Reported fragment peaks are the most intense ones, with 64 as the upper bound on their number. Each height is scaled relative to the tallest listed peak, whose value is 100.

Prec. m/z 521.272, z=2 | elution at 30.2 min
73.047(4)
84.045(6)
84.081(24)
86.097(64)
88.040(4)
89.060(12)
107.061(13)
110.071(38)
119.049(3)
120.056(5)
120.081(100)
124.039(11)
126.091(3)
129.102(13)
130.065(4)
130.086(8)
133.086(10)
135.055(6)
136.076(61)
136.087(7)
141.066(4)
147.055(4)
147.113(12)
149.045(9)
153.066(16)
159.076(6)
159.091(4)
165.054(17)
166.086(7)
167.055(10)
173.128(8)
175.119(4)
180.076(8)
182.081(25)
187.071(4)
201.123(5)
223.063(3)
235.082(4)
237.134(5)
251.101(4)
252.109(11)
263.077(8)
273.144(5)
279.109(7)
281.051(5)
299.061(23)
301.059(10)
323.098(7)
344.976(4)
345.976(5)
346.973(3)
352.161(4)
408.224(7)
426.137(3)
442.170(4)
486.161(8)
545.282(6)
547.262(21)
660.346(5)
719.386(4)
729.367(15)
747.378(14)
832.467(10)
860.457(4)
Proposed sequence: RFQDISLY (confidence 0.55)
Precursor neutral mass: 1040.529 Da
Ion assignments: 182.081: y1, 547.262: b4, 660.346: b5, 747.378: b6, 860.457: b7, 729.367: b6-H2O, 719.386: a6, 832.467: a7, 173.128: int. IS-CO, 201.123: int. IS, 84.045: immonium Q-NH3, 86.097: immonium L/I, 88.040: immonium D, 120.081: immonium F, 136.076: immonium Y

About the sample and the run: The sample under study is from Drosophila melanogaster. Larval hemolymph was collected; biotinylated proteins were captured on NeutrAvidin beads, trypsin-digested and desalted on SDB tips. Peptides ran on EASY-nLC 1200 with a C18 nano column and Q Exactive in data-dependent mode, with label-free quantification. The sample: material: larval hemolymph; genotype: fat body Mgat2-V5-TurboID (Golgi-targeted); treatment: wing disc ablation. Peptides were produced with trypsin as the protease. Spectra were acquired by HCD fragmentation; the instrument was Q Exactive.